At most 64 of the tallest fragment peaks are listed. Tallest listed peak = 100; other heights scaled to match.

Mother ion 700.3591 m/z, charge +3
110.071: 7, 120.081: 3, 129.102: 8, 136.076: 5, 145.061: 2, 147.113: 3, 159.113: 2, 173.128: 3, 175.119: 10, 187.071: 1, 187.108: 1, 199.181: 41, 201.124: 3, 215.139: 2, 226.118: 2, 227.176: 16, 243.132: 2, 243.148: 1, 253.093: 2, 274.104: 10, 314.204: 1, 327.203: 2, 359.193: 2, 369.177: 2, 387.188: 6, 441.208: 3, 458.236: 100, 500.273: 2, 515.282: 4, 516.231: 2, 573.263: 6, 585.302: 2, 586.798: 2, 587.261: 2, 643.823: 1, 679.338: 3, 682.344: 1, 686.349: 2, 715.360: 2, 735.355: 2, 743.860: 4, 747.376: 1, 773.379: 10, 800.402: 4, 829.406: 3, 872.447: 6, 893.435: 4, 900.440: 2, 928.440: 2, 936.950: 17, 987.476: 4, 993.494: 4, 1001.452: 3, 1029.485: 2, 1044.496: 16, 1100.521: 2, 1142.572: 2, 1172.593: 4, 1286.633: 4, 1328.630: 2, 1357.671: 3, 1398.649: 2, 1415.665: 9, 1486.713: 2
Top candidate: ILSGEIEANKGDVSIDPGER
Confidence: 0.99
Could also be: nothing close
Chemical formula: C88H147N25O34 | Error: +0.6 ppm | Bonds covered: 16 of 19 | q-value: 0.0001 | Source protein: ATP-binding cassette domain-containing protein (GQ588_08185, A0A857DH07) | Position in protein: 46-65 | Protein's organism: Dehalobacter restrictus | Precursor neutral mass: 2098.055 Da | Order not shown by the fragments: G4-E5, P17-E19
Annotation:
175.119 → y1
458.236 → y4
573.263 → y5
686.349 → y6
773.379 → y7
872.447 → y8
987.476 → y9
1044.496 → y10
1172.593 → y11
586.798 → y11++
1286.633 → y12
643.823 → y12++
1357.671 → y13
679.338 → y13++
1486.713 → y14
743.860 → y14++
800.402 → y15++
893.435 → y17++
936.950 → y18++
993.494 → y19++
227.176 → b2
314.204 → b3
500.273 → b5
441.208 → y4-NH3
928.440 → y18-NH3++
199.181 → a2
145.061 → internal SG
159.113 → internal VS-CO
173.128 → internal LS-CO
187.071 → internal GE
187.108 → internal VS
201.124 → internal LS
215.139 → internal EI-CO
243.132 → internal EI
274.104 → internal SGE
387.188 → internal LSGE

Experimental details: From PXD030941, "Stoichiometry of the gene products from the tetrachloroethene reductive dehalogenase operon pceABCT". The sample is from Dehalobacter restrictus. Protein digestion was performed with trypsin. How were the spectra acquired? On Orbitrap Exploris 480, using HCD.